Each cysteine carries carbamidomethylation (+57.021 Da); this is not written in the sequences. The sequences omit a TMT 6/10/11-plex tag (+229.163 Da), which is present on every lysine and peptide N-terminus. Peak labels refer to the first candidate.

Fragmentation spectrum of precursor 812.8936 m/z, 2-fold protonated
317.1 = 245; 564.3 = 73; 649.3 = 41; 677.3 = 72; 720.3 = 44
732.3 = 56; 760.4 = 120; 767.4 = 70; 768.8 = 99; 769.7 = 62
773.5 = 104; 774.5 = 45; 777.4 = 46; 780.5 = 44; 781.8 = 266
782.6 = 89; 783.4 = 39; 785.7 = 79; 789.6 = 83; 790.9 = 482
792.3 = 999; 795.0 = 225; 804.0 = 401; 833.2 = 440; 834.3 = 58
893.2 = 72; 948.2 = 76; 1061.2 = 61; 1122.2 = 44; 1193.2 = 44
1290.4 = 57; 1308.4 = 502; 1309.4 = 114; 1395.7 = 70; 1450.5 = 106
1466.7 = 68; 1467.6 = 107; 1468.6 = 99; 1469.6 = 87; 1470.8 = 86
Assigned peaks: b5 at 792.3 | y12 at 1308.4 | y8 at 833.2 | p-H2O^2 at 804.0 | y3 or b1 at 317.1 | y12 M+1 at 1309.4 | b12 at 1450.5 | y9 at 948.2 | b3 at 564.3 | b4 at 677.3 | b6 at 893.2 | y8 M+1 at 834.3 | y7 at 732.3 | b8 at 1122.2 | b9 at 1193.2 | a4 at 649.3
Leading candidate: SSCLDTTQADAAR 99%
PTMs: only the fixed ones
Chemical formula: C61[13C]4H110N19[15N]O26S
Precursor error: +0.1 ppm
Matched intensity: 57%
Bonds covered: 8 of 12
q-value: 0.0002
Protein match: Protein dispatched homolog 2 (DISP2, A7MBM2)
Residues: 351-363
Neutral mass: 1623.773 Da
Order not fixed by the main ion series: S2-C3, T7-Q8, D10-A12

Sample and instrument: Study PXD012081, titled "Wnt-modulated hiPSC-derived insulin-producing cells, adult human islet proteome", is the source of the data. Origin (species): Homo sapiens. Experimental condition: run type: fraction series; material: hiPSC-derived pancreatic endocrine cells and adult pancreatic islets (mixed in TMT pool); extract: basic pH reversed-phase peptide fraction. The peptides result from digestion with trypsin. For these measurements the instrument was Orbitrap Fusion and fragmentation was done by CID. Expect fragment mass errors of up to 0.5 m/z.